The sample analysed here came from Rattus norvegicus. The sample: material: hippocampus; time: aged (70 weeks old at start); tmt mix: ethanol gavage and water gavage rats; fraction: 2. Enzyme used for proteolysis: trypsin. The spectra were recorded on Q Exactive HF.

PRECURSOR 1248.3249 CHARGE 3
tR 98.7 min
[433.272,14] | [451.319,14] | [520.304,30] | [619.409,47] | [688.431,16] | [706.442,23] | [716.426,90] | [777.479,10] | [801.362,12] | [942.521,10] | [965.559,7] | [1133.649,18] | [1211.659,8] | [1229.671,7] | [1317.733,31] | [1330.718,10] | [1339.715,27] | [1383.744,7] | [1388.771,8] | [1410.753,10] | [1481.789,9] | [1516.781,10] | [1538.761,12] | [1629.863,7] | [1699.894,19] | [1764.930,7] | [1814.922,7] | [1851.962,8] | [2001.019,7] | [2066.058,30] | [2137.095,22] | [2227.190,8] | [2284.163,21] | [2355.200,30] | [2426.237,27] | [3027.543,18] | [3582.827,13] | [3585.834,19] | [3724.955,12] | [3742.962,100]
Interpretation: [TMTpro]-GASPVPESSLTADLLSVDAFAAPSPASTASPAK[TMTpro], carrying a sodium ion in place of a proton (+21.982 Da) at an undetermined site
Posterior probability: 90%
Precursor neutral mass: 3741.953 Da
Peak assignments:
mz,ion
433.272,b2+
451.319,y1+
520.304,b3+
619.409,y3+
688.431,y4-H2O+
706.442,y4+
716.426,b5+
777.479,y5+
942.521,b7+
965.559,y7+
1133.649,y9+
1211.659,b10-H2O+
1229.671,b10+
1317.733,y11+
1330.718,b11+
1383.744,b12-H2O+
1388.771,y12+
1516.781,b13+
1629.863,b14+
1814.922,y16+
2001.019,y18+
2066.058,b18+
2137.095,b19+
2227.190,y20+
2284.163,b20+
2355.200,b21+
2426.237,b22+
3027.543,y28+
3742.962,p+